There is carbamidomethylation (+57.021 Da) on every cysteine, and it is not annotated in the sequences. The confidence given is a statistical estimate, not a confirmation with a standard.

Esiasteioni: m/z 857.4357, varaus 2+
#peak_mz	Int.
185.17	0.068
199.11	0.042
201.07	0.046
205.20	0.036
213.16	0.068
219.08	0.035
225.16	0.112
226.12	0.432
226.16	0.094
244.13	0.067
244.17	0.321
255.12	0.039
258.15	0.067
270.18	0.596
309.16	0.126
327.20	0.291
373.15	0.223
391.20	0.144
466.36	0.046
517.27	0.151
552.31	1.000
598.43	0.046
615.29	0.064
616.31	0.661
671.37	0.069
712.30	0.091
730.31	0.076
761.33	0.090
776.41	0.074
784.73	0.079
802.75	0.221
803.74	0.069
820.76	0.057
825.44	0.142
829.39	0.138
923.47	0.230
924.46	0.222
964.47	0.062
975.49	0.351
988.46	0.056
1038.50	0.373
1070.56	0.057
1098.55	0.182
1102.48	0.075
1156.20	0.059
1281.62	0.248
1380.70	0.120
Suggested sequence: GVIVDKDFSHPQM[Oxidation]PK, 90%
Mods: oxidation on M13
Theoretical neutral mass: 1712.8556 Da
Precursor mass error: +0.7 ppm
Protein match: T-complex protein 1 subunit epsilon (CCT5, P48643)
Protein positions: 227-241
Order not shown by the fragments: G1-I3, V4-K6, D7-H10, P11-Q12, P14-K15
Fragment matches: y2 244.17 | y3 391.20 | y5 616.31 | y9 1102.48 | b3 270.18 | b10 1098.55 | y2-18 226.16 | y3-64 327.20 | y5-64 552.31 | y7-64 776.41 | y8-64 923.47 | y9-64 1038.50 | y11-64 1281.62 | a10 1070.56 | precursor-64^2+ 825.44 | int PQM[Oxidation] 373.15

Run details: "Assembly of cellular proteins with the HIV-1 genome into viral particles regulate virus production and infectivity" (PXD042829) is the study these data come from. The sample under study is from Homo sapiens. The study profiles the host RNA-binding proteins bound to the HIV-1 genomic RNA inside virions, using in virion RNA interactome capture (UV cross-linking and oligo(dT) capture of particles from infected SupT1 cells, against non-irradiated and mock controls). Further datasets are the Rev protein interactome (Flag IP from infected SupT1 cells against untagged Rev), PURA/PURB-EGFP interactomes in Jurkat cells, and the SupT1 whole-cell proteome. Protease for the digest: trypsin. Instrument = Q Exactive. Fragment m/z values are singly charged equivalents where a charge could be assigned, and as recorded otherwise.